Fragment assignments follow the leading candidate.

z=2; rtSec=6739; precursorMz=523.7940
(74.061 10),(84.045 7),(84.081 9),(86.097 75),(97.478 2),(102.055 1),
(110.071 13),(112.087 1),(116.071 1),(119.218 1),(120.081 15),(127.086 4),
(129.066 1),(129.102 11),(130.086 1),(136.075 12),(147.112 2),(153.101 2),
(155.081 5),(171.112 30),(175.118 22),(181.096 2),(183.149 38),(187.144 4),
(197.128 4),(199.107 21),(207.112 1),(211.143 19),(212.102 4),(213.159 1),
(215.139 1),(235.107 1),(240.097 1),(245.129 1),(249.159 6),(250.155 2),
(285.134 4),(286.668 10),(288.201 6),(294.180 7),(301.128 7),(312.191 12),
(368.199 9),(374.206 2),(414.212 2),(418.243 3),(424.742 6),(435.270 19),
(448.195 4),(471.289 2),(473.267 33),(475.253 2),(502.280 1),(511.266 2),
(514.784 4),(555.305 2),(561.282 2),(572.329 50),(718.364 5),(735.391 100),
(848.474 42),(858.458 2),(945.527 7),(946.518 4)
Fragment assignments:
175.118,y1 +R
288.201,y2 +I
435.270,y3 +F
572.329,y4 +H
286.668,y4++
735.391,y5 +Y
368.199,y5++
848.474,y6 +I
424.742,y6++
945.527,y7 +P
473.267,y7++
199.107,b2 +TP
312.191,b3 +I
475.253,b4 +Y
418.243,y3-NH3
555.305,y4-NH3
718.364,y5-NH3
181.096,b2-H2O
294.180,b3-H2O
74.061,a1
171.112,a2
514.784,p-H2O++
183.149,internal-PI-CO
211.143,internal-PI
285.134,internal-HF
301.128,internal-YH
374.206,internal-PIY
414.212,internal-IYH
448.195,internal-YHF
511.266,internal-PIYH
561.282,internal-IYHF
86.097,immonium L/I
110.071,immonium H
112.087,immonium R-NH3
120.081,immonium F
136.075,immonium Y
Leading candidate: TPIYHFIR
Confidence: firm
Also possible: none found
Chemical formula: C51H75N13O11
Error: +2.4 ppm
From protein: 1,3-beta-glucan synthase component FKS1 (FKS1, P38631)
Species: Saccharomyces cerevisiae
Precursor neutral mass: 1045.573 Da
Specificity: one end was not made by the enzyme

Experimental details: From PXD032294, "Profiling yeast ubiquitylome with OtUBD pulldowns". The sample under study is from Saccharomyces cerevisiae. Enzyme: trypsin. The mass spectrometer used for acquisition was Q Exactive.